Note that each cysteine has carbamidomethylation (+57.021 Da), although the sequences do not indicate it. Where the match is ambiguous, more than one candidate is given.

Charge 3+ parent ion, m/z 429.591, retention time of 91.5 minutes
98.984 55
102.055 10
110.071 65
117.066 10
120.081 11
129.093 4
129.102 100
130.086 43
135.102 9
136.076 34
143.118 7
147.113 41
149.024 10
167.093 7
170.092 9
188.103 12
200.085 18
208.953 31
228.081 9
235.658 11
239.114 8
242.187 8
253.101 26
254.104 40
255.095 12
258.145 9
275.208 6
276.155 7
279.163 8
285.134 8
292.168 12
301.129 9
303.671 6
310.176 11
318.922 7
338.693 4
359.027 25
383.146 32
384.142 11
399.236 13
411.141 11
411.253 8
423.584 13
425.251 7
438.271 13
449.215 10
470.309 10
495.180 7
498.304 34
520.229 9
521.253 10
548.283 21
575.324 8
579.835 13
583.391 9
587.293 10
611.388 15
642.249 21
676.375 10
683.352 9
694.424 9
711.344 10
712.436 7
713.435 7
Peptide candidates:
1. LREVITHYKK - 99%
Modifications: none; Chemical formula: C59H99N17O15; Intensity explained: 43%; Bond coverage: 7 of 9; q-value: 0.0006; Protein match: Serine--tRNA ligase (serS, P56458); Location: 32-41
Ion assignments: 147.113 y1; 275.208 y2; 438.271 y3; 676.375 y5; 338.693 y5^2; 399.236 b3; 498.304 b4; 611.388 b5; 712.436 b6; 425.251 b7^2; 129.102 y1-H2O; 130.086 y1-NH3; 694.424 b6-H2O; 470.309 a4; 583.391 a5; 423.584 precursor-H2O^3; 102.055 imm(E); 110.071 imm(H); 136.076 imm(Y)

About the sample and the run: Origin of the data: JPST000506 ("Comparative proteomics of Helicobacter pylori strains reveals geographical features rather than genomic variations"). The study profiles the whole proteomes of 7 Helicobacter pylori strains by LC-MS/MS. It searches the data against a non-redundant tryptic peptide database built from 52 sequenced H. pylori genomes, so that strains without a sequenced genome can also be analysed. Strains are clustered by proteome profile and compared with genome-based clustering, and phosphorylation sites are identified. Recorded for this sample: organism: Helicobacter pylori. Digestion protease: trypsin.